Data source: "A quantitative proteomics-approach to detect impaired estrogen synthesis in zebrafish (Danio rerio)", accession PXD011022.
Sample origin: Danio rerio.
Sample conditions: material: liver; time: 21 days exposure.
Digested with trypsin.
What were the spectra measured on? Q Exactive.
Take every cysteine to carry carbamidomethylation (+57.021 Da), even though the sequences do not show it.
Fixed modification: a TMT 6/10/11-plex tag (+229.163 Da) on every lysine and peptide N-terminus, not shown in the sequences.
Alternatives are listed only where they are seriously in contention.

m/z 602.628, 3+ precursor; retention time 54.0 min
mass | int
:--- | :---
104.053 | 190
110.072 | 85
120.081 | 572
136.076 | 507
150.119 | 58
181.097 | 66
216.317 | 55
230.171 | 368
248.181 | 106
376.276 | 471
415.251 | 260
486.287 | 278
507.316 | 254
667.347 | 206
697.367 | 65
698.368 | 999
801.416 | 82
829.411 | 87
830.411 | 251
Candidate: GQAPDMFYCMK (prob. 99%)
Intensity explained: 91%
Bonds covered: 8 of 10
Stretches of unproven order: G1-Q2, P4-D5
Assignments: y1 376.276, y2 507.316, y3 667.347, y4 830.411, b2 415.251, b3 486.287, b5 698.368, b6 829.411, a6 801.416, imm M 104.053, imm F 120.081, imm Y 136.076, cleaved tag 230.171